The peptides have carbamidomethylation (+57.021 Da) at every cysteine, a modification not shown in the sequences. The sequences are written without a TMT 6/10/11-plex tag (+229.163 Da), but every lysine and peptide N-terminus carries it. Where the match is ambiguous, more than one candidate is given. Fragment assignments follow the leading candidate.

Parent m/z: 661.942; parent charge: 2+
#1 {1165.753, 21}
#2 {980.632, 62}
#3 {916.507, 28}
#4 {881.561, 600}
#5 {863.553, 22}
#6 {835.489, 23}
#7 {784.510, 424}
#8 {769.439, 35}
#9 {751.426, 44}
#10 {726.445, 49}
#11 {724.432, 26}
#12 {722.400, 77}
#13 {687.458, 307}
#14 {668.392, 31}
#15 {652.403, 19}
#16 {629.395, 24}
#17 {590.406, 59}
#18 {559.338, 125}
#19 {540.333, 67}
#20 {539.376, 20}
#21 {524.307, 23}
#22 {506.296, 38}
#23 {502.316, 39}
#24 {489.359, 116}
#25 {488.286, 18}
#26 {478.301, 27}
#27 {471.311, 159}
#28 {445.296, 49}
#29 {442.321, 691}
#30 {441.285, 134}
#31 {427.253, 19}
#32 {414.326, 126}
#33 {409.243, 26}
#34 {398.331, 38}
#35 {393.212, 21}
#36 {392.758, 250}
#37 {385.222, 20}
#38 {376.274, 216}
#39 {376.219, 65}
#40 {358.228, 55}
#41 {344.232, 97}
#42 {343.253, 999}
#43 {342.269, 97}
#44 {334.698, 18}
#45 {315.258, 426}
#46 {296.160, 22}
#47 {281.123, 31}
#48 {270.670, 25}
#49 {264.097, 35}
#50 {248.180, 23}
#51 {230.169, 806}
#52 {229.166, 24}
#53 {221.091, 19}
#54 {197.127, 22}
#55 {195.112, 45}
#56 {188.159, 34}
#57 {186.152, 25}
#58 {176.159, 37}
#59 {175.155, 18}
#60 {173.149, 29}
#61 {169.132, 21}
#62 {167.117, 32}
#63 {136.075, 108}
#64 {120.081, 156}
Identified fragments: 343.253 is b1 | 230.169 is whole tag | 442.321 is b2 | 881.561 is y6 | 315.258 is a1 | 784.510 is y5 | 687.458 is y4 | 392.758 is y5^2+ | 376.274 is y1 | 441.285 is y6^2+ | 414.326 is a2 | 489.359 is y2 | 344.232 is y4^2+ | 980.632 is y7 | 590.406 is y3 | 195.112 is internal PP | 506.296 is internal PPPTL | 167.117 is internal PP-28 | 409.243 is internal PPTL | 863.553 is y6-18 | 197.127 is internal VP | 296.160 is internal PPT | 393.212 is internal PPPT | 169.132 is internal VP-28 | 539.376 is b3
Best candidate: IVPPPTLK, high
Calculated monoisotopic mass: 1321.8739 Da
Backbone bonds with an ion: 7 of 7
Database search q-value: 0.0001
Measured neutral mass: 1321.869 Da
Order not fixed by the main ion series: none

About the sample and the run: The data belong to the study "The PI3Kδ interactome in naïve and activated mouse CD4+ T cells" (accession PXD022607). Sample: Mus musculus. Sample details: material: CD4+ T cell blasts; extract: streptavidin affinity purification; mixed: p110δ-AviTag vs control pull-down, unstimulated vs TCR-stimulated. Proteolysis was carried out with trypsin. Spectra were recorded on Q Exactive Plus using HCD fragmentation.